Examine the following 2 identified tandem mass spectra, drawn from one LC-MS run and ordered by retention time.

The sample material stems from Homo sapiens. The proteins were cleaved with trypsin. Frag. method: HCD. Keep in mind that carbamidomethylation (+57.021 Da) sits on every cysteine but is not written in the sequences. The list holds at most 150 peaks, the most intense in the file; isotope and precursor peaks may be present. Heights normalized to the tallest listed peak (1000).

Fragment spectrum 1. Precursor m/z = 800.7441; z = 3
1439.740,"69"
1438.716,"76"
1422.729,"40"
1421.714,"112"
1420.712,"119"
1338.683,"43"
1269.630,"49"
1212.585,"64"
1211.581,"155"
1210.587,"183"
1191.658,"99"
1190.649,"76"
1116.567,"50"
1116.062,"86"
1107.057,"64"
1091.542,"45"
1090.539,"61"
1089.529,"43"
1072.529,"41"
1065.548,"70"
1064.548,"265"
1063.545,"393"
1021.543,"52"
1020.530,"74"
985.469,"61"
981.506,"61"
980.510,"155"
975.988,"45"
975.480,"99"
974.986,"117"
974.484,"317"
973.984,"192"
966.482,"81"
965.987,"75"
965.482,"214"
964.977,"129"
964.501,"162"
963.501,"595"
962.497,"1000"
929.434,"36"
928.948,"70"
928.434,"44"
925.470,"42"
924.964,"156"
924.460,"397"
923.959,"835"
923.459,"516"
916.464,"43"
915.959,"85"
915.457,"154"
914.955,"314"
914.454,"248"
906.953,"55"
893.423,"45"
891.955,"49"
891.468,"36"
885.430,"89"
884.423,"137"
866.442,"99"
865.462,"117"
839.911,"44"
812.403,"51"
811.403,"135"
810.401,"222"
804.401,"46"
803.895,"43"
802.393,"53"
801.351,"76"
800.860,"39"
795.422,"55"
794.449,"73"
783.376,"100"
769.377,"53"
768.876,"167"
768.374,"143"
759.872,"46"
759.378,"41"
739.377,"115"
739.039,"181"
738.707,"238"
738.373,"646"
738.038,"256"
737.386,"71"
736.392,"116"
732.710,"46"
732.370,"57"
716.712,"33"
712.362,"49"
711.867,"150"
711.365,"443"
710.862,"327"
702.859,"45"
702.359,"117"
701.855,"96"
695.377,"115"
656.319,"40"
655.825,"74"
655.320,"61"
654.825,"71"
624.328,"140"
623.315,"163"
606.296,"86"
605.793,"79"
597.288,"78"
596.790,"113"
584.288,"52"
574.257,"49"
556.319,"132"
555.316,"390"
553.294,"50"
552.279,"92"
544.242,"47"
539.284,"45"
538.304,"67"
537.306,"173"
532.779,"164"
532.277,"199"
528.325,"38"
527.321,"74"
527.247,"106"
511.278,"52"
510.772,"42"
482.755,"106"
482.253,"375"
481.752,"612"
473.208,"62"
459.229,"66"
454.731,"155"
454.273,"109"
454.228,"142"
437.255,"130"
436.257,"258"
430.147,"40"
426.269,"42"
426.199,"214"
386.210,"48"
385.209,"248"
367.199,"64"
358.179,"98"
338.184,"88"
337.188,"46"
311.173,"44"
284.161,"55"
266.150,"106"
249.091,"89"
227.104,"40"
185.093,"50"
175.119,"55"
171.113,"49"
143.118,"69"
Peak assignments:
y1 +R 175.119
y2 +Y 338.184
y3 +V 437.255
y4 +D 552.279
y5 +A 623.315
y6 +L 736.392
y8 +PE 962.497
y8^2+ 481.752
y9 +T 1063.545
y9^2+ 532.277
y10 +M(ox) 1210.587
y10^2+ 605.793
y12 +PL 1420.712
y12^2+ 710.862
y13^2+ +D 768.374
y14^2+ +A 803.895
y17^2+ +PAA 923.459
y18^2+ +T 973.984
b2 +GL 171.113
b5 +PSV 454.273
b6 +T 555.316
b9 +PAA 794.449
b11 +AD 980.510
b13 +PL 1190.649
b15 +M(ox)T 1438.716
y5-17 606.296
y10-18^2+ 596.790
y12-18^2+ 701.855
y13-18^2+ 759.378
y17-18^2+ 914.454
y17-17^2+ 914.955
y18-18^2+ 964.977
y21-17^2+ 1107.057
b4-18 337.188
b5-18 436.257
b6-18 537.306
a2 143.118
a6 527.321
internal PS 185.093
internal PE 227.104
internal M(ox)T 249.091
internal PSV-18 266.150
internal PSV 284.161
internal PAAA 311.173
internal PLM(ox) 358.179
internal PSVT 385.209
internal PAAAD 426.199
internal PLM(ox)T 459.229
internal DPLM(ox) 473.208
internal PSVT isotope 386.210
y8^2+ isotope 482.253
y8^2+ 2nd isotope 482.755
a6 isotope 528.325
y9^2+ isotope 532.779
b6-18 isotope 538.304
b6 isotope 556.319
y10-18^2+ isotope 597.288
y12-18^2+ isotope 702.359
y12-18^2+ 2nd isotope 702.859
y12^2+ isotope 711.365
y12^2+ 2nd isotope 711.867
y13-18^2+ isotope 759.872
y13^2+ isotope 768.876
y13^2+ 2nd isotope 769.377
y14^2+ isotope 804.401
y17-17^2+ isotope 915.457
y17-17^2+ 2nd isotope 915.959
y17-17^2+ 3rd isotope 916.464
y17^2+ isotope 923.959
y17^2+ 2nd isotope 924.460
y17^2+ 3rd isotope 924.964
y8 isotope 963.501
y8 2nd isotope 964.501
y18-18^2+ isotope 965.482
y18-18^2+ 2nd isotope 965.987
y18-18^2+ 3rd isotope 966.482
y18^2+ isotope 974.484
y18^2+ 2nd isotope 974.986
y18^2+ 3rd isotope 975.480
b11 isotope 981.506
y9 isotope 1064.548
y9 2nd isotope 1065.548
b13 isotope 1191.658
y10 isotope 1211.581
y10 2nd isotope 1212.585
y12 isotope 1421.714
y12 2nd isotope 1422.729
Proposed peptides: {"GLPSVTPAAADPLM(ox)TPELADVYR": "99%"}
Matched intensity: 73%; Order taken from the database: G1-L2, P3-V5, P7-A9, P12-L13, P16-E17

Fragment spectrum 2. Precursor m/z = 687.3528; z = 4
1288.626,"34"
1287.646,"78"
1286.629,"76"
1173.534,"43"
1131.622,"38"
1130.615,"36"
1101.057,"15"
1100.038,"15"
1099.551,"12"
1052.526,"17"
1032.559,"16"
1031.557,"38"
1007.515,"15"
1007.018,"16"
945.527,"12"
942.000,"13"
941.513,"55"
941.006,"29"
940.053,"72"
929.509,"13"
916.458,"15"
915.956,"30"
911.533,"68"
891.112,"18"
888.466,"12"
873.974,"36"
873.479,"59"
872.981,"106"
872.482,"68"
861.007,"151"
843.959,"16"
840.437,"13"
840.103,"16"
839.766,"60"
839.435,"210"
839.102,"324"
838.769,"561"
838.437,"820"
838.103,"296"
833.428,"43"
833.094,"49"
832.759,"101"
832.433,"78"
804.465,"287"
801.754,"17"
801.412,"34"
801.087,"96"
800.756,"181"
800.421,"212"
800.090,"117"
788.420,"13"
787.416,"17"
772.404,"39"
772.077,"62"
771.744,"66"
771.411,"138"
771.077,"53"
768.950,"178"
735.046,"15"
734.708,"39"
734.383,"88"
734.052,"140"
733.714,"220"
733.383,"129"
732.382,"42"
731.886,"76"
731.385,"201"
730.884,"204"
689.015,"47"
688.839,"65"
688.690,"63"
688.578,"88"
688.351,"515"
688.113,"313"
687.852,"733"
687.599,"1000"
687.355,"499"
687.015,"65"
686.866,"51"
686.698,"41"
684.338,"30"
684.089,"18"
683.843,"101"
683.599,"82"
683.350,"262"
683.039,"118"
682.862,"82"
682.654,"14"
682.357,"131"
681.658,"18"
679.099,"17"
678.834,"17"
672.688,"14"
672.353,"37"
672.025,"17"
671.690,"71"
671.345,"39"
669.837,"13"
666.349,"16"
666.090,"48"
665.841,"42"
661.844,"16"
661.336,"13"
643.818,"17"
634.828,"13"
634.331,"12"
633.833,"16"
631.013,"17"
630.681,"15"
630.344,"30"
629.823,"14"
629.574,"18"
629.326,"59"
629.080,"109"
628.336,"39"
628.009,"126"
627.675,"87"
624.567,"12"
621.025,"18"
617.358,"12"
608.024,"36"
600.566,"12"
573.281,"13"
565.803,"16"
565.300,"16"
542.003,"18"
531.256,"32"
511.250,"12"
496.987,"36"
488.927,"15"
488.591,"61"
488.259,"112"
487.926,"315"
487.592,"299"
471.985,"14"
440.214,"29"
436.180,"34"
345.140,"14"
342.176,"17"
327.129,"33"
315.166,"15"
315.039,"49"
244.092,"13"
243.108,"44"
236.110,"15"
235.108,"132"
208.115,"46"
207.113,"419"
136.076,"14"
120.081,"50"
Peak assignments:
y9^2+ 565.300
y10^2+ +H 633.833
y11^2+ +P 682.357
y12^2+ +P 730.884
y12^3+ 487.592
y13^2+ +L 787.416
y14^2+ +L 843.959
y15^2+ +G 872.482
y16^2+ +H 941.006
y16^3+ 627.675
y17^3+ +M 671.345
y18^2+ +W 1099.551
y18^3+ 733.383
y19^3+ +L 771.077
y20^3+ +S 800.090
y21^3+ +N 838.103
b2 +SF 235.108
b4 +NS 436.180
b10 1173.534
b11 +L 1286.629
b11^2+ 643.818
b5-18 531.256
b11-18^2+ 634.828
b12-18^2+ 683.350
b12-17^2+ 683.843
a2 207.113
precursor^4+ 687.355
internal NSL 315.166
immonium F 120.081
a2 isotope 208.115
b2 isotope 236.110
y12^3+ isotope 487.926
y12^3+ 2nd isotope 488.259
y12^3+ 3rd isotope 488.591
y9^2+ isotope 565.803
y16^3+ isotope 628.009
y10^2+ isotope 634.331
y11^2+ isotope 682.862
precursor^4+ isotope 687.599
precursor^4+ 2nd isotope 687.852
y12^2+ isotope 731.385
y12^2+ 2nd isotope 731.886
y12^2+ 3rd isotope 732.382
y18^3+ isotope 733.714
y18^3+ 2nd isotope 734.052
y18^3+ 3rd isotope 734.383
y19^3+ isotope 771.411
y19^3+ 2nd isotope 771.744
y19^3+ 3rd isotope 772.077
y20^3+ isotope 800.421
y20^3+ 2nd isotope 800.756
y20^3+ 3rd isotope 801.087
y21^3+ isotope 838.437
y21^3+ 2nd isotope 838.769
y21^3+ 3rd isotope 839.102
y15^2+ isotope 872.981
y15^2+ 2nd isotope 873.479
y15^2+ 3rd isotope 873.974
y16^2+ isotope 941.513
Proposed peptides: {"SFNSLWMHGLLPPHSSLPWMRPR": "99%"}
Matched intensity: 67%; Order taken from the database: S1-F2, S15-R23